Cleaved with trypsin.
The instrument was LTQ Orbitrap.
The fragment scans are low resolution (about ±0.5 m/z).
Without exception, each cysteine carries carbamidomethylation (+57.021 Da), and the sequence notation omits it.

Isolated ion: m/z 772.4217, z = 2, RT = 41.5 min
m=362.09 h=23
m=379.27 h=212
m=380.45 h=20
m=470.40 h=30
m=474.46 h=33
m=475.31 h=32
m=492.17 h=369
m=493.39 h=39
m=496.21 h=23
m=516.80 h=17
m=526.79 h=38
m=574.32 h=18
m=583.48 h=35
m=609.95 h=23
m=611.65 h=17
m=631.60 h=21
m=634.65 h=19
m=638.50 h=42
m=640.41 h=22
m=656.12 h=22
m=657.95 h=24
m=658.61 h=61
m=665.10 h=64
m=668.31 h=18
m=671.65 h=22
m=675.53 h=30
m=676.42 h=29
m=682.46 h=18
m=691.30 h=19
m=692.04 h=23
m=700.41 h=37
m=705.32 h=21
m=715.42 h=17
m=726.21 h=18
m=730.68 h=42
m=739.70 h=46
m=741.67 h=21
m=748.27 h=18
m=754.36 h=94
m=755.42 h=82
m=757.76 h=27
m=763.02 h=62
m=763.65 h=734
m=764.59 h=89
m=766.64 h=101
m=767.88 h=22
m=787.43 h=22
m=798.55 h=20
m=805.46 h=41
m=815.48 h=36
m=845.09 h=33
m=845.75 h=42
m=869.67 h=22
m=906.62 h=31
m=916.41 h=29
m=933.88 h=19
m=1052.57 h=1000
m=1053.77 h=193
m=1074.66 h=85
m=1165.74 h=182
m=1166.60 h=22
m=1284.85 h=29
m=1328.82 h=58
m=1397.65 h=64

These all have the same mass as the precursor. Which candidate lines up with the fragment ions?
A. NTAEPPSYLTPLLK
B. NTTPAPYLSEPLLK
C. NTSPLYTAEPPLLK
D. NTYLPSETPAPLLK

Select D (NTYLPSETPAPLLK). The number of matched b and y ions is 9 for A, 7 for B, 9 for C and 18 for D.

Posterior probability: 99%
What each peak is:
1052.57 → y10+
763.65 → parent-H2O++
492.17 → b4+
379.27 → b3+
1053.77 → y10+ 13C
1165.74 → y11+
1074.66 → b10+
1397.65 → b13+
665.10 → y12++
1328.82 → y12+
739.70 → y7+
638.50 → y6+
805.46 → b7+
583.48 → y11++
474.46 → b4-H2O+
906.62 → b8+
470.40 → y4+
1284.85 → b12+
362.09 → b3-NH3+
787.43 → b7-H2O+
1166.60 → y11+ 13C
380.45 → b3+ 13C